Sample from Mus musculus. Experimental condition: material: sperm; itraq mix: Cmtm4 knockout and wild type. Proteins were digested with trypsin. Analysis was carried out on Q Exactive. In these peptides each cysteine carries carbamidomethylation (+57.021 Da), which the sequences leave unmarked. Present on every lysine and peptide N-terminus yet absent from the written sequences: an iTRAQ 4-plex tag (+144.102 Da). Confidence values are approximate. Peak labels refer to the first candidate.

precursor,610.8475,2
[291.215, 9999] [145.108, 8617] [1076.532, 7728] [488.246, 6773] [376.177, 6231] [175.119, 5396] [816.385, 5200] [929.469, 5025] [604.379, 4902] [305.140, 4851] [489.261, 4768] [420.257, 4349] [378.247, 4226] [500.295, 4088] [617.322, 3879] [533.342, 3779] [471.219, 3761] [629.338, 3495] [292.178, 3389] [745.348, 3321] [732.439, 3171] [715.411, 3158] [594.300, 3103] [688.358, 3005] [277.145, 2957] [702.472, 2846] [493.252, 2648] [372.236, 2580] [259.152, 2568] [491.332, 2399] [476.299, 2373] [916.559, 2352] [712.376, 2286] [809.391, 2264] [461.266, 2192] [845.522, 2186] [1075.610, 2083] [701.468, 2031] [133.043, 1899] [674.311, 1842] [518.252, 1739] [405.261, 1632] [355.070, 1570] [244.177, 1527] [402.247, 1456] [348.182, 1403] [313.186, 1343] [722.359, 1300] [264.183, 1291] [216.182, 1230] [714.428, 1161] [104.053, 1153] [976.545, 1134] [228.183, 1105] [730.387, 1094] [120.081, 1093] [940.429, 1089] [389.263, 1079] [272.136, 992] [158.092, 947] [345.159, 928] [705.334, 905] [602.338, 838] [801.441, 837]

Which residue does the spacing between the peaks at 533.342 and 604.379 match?
A difference of 71.037 is observed; it matches alanine (A), residue mass 71.037.

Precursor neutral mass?
The expression (m/z − 1.00728) × 2 evaluates to 1219.680 Da.

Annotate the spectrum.
ion	m/z
y1 +K	291.22
y2 +E	420.26
y3 +L	533.34
y4 +A	604.38
y5 +Q	732.44
y6 +I	845.52
y7 +A	916.56
b1 +C	305.14
b2 +A	376.18
b3 +I	489.26
b4 +Q	617.32
b5 +A	688.36
b6 +L	801.44
y2-H2O	402.25
y5-H2O	714.43
y5-NH3	715.41
a1	277.15
a2	348.18
a3	461.27
p-NH3(2+)	602.34
internal-AIQ	313.19
imm C(cam)	133.04
cleaved tag	145.11

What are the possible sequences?
CAIQALEK
ID confidence: 99%

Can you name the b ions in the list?
b1, b2, b3, b4, b5 and b6.

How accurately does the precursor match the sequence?
Error -2.8 ppm vs. calculated m/z 610.8492.

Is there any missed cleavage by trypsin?
No site was missed.